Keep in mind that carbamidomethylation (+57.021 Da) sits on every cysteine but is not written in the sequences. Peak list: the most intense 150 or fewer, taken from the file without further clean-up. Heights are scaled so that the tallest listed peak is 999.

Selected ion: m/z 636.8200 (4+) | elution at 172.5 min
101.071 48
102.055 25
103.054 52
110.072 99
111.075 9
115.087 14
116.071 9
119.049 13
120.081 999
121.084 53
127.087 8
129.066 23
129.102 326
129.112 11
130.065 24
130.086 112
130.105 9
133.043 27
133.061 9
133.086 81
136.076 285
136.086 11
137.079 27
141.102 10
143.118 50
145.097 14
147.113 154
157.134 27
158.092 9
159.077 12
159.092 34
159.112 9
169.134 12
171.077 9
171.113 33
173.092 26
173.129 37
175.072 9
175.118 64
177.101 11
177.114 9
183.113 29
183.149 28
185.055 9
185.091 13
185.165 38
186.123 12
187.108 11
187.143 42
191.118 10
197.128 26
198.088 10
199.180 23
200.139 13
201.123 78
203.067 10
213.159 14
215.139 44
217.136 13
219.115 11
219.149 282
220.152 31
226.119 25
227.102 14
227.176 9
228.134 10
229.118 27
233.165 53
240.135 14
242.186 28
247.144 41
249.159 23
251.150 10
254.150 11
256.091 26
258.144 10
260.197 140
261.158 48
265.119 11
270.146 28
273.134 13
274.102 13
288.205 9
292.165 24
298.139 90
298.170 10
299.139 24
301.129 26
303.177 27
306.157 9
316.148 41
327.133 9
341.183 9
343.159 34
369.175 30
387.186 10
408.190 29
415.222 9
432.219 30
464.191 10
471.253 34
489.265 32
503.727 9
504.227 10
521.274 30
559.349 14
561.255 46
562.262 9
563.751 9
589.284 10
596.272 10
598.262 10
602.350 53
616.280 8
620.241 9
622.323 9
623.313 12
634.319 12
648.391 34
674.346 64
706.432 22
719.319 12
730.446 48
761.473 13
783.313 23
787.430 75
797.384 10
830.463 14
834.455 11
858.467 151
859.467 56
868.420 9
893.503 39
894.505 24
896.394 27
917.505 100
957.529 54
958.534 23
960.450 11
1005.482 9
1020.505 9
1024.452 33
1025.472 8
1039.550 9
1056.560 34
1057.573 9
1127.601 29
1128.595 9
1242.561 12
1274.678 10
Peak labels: y1 at 147.113; y2 at 260.197; y4 at 489.265; y5 at 602.350; y6 at 730.446; y7 at 893.503; y9 at 1127.601; y10 at 1274.678; b2 at 247.144; y1-H2O at 129.102; y1-NH3 at 130.086; y2-H2O at 242.186; y4-H2O at 471.253; y8-NH3 at 1039.550; a2 at 219.149; int VA-CO at 143.118; int AT-CO at 145.097; int VA at 171.113; int AT at 173.092; int FA-CO at 191.118; int LN-CO at 200.139; int DL-CO at 201.123; int FA at 219.115; int LN at 228.134; int DL at 229.118; int YH-CO at 273.134; int YK at 292.165; int YY-CO at 299.139; int YH at 301.129; int YY at 327.133; int LND at 343.159; int YHY at 464.191; imm(Q) at 101.071; imm(H) at 110.072; imm(F) at 120.081; imm(Y) at 136.076; imm(H) M+1 at 111.075; imm(F) M+1 at 121.084; imm(Y) M+1 at 137.079; a2 M+1 at 220.152; y7 M+1 at 894.505; y9 M+1 at 1128.595
Ranked matches:
- FVATM[Oxidation]YHYLQFAYYKLNDLK, fairly high
Error: -2.0 ppm
Intensity explained: 57%
Protein: Cartilage-associated protein (CRTAP, O75718)
Organism: Homo sapiens
Stretches of unproven order: F1-V2, A3-Q10, A12-Y13, N17-D18

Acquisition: Sample organism: Homo sapiens. Peptides were produced with trypsin as the protease. These are HCD spectra.